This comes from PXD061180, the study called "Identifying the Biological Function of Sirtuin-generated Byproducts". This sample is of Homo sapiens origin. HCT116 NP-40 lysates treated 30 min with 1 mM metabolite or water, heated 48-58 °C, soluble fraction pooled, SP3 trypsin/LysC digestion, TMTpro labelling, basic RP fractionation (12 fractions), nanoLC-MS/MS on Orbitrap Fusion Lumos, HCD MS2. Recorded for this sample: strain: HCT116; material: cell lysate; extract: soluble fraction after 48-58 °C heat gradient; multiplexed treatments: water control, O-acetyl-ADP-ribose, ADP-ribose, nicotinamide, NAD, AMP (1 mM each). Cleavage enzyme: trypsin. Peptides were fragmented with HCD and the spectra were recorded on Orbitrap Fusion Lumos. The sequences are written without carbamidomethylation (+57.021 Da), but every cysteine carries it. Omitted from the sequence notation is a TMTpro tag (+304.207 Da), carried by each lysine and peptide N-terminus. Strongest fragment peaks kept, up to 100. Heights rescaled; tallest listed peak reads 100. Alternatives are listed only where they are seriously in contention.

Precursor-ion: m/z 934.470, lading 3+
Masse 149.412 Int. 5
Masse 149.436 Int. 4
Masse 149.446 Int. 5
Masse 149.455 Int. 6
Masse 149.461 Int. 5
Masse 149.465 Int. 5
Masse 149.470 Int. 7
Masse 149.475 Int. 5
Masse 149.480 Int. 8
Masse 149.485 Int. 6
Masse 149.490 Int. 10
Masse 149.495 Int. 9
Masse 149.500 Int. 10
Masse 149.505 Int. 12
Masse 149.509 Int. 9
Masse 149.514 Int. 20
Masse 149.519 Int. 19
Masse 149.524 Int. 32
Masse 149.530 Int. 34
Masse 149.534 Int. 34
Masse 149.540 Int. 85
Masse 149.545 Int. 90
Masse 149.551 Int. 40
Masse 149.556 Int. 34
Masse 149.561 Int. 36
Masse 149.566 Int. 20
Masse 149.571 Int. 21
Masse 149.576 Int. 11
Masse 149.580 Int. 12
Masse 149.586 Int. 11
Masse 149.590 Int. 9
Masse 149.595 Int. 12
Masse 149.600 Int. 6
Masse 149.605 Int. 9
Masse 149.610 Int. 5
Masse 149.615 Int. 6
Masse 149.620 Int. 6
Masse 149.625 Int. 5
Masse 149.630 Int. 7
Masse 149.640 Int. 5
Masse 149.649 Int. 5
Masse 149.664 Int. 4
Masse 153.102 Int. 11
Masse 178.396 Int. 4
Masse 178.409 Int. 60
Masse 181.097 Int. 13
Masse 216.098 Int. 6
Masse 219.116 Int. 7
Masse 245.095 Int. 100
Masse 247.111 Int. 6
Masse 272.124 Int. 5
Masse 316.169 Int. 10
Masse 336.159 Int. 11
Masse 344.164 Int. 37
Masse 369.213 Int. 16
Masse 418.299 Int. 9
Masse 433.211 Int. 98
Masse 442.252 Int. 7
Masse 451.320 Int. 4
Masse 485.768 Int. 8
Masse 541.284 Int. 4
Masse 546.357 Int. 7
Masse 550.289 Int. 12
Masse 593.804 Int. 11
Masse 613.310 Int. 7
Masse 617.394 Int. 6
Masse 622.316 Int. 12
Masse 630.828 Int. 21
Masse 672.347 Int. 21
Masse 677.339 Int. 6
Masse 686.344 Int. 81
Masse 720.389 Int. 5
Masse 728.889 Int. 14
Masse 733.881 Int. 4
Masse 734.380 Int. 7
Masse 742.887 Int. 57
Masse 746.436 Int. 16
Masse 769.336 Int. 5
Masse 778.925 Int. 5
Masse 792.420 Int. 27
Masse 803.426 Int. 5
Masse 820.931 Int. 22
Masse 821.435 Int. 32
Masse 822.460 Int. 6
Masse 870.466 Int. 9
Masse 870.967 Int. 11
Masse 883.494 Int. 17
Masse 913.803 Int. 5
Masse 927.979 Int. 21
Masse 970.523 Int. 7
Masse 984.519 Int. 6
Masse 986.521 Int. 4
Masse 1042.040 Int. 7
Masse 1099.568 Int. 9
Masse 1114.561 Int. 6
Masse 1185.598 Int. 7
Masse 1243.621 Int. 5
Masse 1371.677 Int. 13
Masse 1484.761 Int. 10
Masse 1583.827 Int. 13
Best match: IQAEHSESGQLVGVDLNTGEPM(ox)VA, probability 98%
PTMs: oxidation on M22
Elemental formula: C112[13C]7H194N30[15N]2O43S
Intensity explained: 38%
Backbone bonds with an ion: 18 of 23
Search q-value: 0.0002
Precursor neutral mass: 2800.388 Da
Peptide ends: one end was not made by the enzyme
Residues whose order the peaks leave open: N17-E20, M22-A24
Fragment ions:
272.124 → int GVD
336.159 → y3
344.164 → int PM(ox)V
369.213 → y4-64
418.299 → b1
433.211 → y4
442.252 → b5^2
485.768 → b6^2
541.284 → b7-18^2
546.357 → b2
550.289 → b7^2
593.804 → b8^2
613.310 → b9-18^2
617.394 → b3
622.316 → b9^2
677.339 → b10-18^2
686.344 → b10^2
733.881 → b11-18^2
734.380 → b11-17^2
742.887 → b11^2
746.436 → b4
792.420 → b12^2
820.931 → b13^2
821.435 → b13^2 M+1
870.466 → b14^2
870.967 → b14^2 M+1
883.494 → b5
927.979 → b15^2
970.523 → b6
984.519 → b16^2
1099.568 → b7
1243.621 → b9
1371.677 → b10
1484.761 → b11
1583.827 → b12